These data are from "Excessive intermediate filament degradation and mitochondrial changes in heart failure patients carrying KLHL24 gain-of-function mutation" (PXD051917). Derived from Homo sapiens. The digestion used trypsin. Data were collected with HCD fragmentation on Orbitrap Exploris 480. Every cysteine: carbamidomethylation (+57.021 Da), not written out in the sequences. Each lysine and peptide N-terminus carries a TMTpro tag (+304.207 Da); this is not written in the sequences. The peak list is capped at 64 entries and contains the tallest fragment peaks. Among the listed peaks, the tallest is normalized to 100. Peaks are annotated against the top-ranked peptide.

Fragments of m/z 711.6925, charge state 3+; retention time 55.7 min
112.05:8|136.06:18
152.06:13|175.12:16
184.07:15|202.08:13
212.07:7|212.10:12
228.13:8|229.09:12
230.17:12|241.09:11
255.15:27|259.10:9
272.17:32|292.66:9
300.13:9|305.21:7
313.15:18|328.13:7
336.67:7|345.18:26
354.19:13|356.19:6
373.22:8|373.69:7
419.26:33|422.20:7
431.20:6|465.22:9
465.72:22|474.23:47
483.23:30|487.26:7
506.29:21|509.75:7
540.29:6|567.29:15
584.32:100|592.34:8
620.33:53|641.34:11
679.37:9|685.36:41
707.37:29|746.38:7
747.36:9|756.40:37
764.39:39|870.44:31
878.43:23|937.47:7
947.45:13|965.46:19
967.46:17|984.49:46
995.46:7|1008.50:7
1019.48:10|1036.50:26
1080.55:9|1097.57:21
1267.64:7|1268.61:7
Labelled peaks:
- 175.12: y1 +R
- 272.17: y2 +P
- 373.22: y3 +T
- 487.26: y4 +N
- 584.32: y5 +P
- 292.66: y5^2+
- 685.36: y6 +T
- 756.40: y7 +A
- 870.44: y8 +N
- 984.49: y9 +N
- 1097.57: y10 +L
- 419.26: b1 +N
- 506.29: b2 +S
- 620.33: b3 +N
- 707.37: b4 +S
- 764.39: b5 +G
- 878.43: b6 +N
- 965.46: b7 +S
- 1036.50: b8 +A
- 255.15: y2-17
- 356.19: y3-17
- 567.29: y5-17
- 967.46: y9-17
- 1080.55: y10-17
- 746.38: b5-18
- 747.36: b5-17
- 947.45: b7-18
- 1019.48: b8-17
- 592.34: a3
- 679.37: a4
- 937.47: a7
- 1008.50: a8
- 184.07: internal SN-18
- 202.08: internal SN
- 212.10: internal PN
- 228.13: internal LN
- 229.09: internal NN
- 241.09: internal NSG-18
- 259.10: internal NSG
- 300.13: internal NNA
- 313.15: internal TPN
- 305.21: intact tag
Peptide candidates: {"NSNSGNSALNNATPNTPR": 0.99}
Mods: only the fixed ones
Molecular formula: C79[13C]7H142N28[15N]2O33
Explained intensity: 75%
Protein: Myocardin-related transcription factor B (MRTFB, Q9ULH7)
Species: Homo sapiens
Measured neutral mass: 2132.056 Da